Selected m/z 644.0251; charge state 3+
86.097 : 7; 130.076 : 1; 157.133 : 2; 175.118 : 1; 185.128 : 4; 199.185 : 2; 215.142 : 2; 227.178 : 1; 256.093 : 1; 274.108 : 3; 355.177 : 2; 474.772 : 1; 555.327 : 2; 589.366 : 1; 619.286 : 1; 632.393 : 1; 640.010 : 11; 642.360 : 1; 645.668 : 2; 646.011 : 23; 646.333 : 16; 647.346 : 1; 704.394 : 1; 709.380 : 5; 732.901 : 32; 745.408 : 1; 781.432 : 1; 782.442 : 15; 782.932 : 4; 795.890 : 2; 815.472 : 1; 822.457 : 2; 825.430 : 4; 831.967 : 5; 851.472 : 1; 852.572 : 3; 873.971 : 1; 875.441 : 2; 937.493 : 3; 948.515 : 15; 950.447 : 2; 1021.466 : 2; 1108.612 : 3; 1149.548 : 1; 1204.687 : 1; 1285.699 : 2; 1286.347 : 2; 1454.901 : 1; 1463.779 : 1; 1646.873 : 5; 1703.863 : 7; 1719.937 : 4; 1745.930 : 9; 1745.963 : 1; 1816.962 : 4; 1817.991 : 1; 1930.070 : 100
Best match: IAVSAIRNPADLPWAAHK (0.90)
PTMs: none; Formula: C88H140N26O23; Cleavages seen: 6 of 17; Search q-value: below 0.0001; From protein: Glyceraldehyde-3-phosphate dehydrogenase (PFLU_4965, C3K178); Residues: 75-92; Species: Pseudomonas fluorescens; Measured neutral mass: 1929.053 Da
Fragment annotation:
86.097 → Imm-L/I
157.133 → a2
185.128 → b2
709.380 → y6
822.457 → y7
937.493 → y8
1108.612 → b11
1204.687 → b12-17
1646.873 → b16
1745.930 → y16
1816.962 → y17

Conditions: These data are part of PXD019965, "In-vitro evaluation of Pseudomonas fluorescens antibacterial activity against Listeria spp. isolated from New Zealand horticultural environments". Organism: Pseudomonas fluorescens. Sample details: material: cells; medium: BHI broth; time: 24 h growth; extract: whole-cell lysate, tryptic digest. Cleaved with trypsin. Measurements were performed with TripleTOF 6600 as the instrument.